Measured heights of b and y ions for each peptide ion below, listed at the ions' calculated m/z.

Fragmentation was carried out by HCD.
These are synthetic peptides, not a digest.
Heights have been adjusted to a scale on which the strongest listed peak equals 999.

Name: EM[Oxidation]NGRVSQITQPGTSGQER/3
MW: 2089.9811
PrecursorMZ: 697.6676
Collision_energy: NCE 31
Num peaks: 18
175.119 40 y1
416.201 260 y8²⁺
459.709 90 b8²⁺
489.242 40 y4
516.251 40 b9²⁺
566.774 30 b10²⁺
576.274 70 y5
604.251 30 b5
677.321 60 y6
734.343 90 y7
831.396 999 y8
907.959 40 y17²⁺
918.410 140 b8
959.454 120 y9
1031.494 90 b9
1060.502 100 y10
1132.542 60 b10
1260.600 70 b11

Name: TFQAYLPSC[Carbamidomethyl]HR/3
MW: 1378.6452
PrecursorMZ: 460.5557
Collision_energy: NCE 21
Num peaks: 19
175.119 30 y1
249.123 370 b2
312.178 20 y2
328.650 539 y5²⁺
377.182 80 b3
385.192 150 y6²⁺
448.219 70 b4
466.724 110 y7²⁺
472.209 40 y3
502.243 450 y8²⁺
559.241 100 y4
566.272 819 y9²⁺
611.282 110 b5
639.806 90 y10²⁺
656.293 999 y5
724.366 30 b6
769.377 100 y6
932.441 100 y7
1003.478 20 y8

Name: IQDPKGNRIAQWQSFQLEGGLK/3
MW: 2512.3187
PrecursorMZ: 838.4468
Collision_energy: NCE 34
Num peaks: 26
147.113 350 y1
242.150 360 b2
260.197 130 y2
317.218 100 y3
357.177 300 b3
374.240 559 y4
455.249 30 b8²⁺
503.282 240 y5
611.339 50 b11²⁺
616.366 180 y6
744.425 140 y7
768.408 80 b13²⁺
811.924 40 b14²⁺
885.458 70 b15²⁺
891.493 140 y8
949.487 210 b16²⁺
966.508 340 y17²⁺
978.525 350 y9
1006.029 70 b17²⁺
1030.555 140 y18²⁺
1079.082 999 y19²⁺
1106.584 120 y10
1136.595 250 y20²⁺
1200.625 40 y21²⁺
1221.670 60 b11
1292.663 70 y11

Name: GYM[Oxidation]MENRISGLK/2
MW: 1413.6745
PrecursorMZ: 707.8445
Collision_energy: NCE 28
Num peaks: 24
147.113 809 y1
221.092 320 b2
260.197 160 y2
317.218 390 y3
368.127 509 b3
404.250 480 y4
449.681 50 b7²⁺
517.334 150 y5
524.284 130 y9²⁺
578.250 130 b10²⁺
597.802 999 y10²⁺
628.211 110 b5
634.792 110 b11²⁺
673.436 110 y6
679.334 190 y11²⁺
787.478 420 y7
898.355 130 b7
916.521 390 y8
1011.439 290 b8
1047.562 699 y9
1098.471 270 b9
1155.492 430 b10
1194.597 150 y10
1268.576 709 b11

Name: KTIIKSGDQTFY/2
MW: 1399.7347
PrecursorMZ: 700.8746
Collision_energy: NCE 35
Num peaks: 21
182.081 656 y1
230.150 428 b2
329.150 999 y2
343.234 457 b3
422.250 114 b8²⁺
430.197 29 y3
456.318 713 b4
486.280 57 b9²⁺
536.803 114 b10²⁺
584.413 228 b5
610.338 57 b11²⁺
671.445 57 b6
728.466 57 b7
843.493 257 b8
945.431 200 y8
971.552 171 b9
1058.515 143 y9
1072.600 314 b10
1171.599 114 y10
1219.668 29 b11
1272.647 57 y11

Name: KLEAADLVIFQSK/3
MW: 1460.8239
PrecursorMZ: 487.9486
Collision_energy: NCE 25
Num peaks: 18
234.145 60 y2
255.140 10 y4²⁺
311.682 150 y5²⁺
314.669 10 b6²⁺
361.216 40 y6²⁺
362.203 80 y3
371.211 30 b7²⁺
420.745 20 b8²⁺
442.266 20 b4
509.272 549 y4
513.303 40 b5
622.356 999 y5
628.330 430 b6
721.424 180 y6
741.414 819 b7
834.508 10 y7
840.483 330 b8
953.567 30 b9